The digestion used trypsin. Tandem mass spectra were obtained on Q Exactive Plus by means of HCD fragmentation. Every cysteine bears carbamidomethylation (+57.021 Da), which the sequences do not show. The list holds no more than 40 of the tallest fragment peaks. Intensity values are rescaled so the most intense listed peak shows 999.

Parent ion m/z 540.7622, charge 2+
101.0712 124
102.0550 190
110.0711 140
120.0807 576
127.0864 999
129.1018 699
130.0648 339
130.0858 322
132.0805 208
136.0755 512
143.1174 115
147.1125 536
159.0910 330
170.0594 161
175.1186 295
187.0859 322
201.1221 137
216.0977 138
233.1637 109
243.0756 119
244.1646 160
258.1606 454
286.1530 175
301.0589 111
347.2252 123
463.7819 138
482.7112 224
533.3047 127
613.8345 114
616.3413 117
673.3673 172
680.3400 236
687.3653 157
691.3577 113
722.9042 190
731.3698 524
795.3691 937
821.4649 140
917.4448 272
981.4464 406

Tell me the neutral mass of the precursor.
The expression (m/z − 1.00728) × 2 evaluates to 1079.510 Da.

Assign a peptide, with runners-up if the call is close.
VWDM(+15.99)WTVK (near certain, 99%)

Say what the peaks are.
147.1125 y1, 347.2252 y3, 533.3047 y4, 680.3400 y5, 795.3691 y6, 981.4464 y7, 286.1530 b2, 129.1018 y1-H2O, 130.0858 y1-NH3, 616.3413 y5-CH4SO, 731.3698 y6-CH4SO, 917.4448 y7-CH4SO, 482.7112 y7-NH3++, 258.1606 a2, 159.0910 immonium W

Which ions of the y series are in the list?
y1, y3, y4, y5, y6 and y7.

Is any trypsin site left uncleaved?
It has none.

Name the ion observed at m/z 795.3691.
Peak at m/z 795.3691, assigned y6: the last 6 residues (DMWTVK), charge 1+.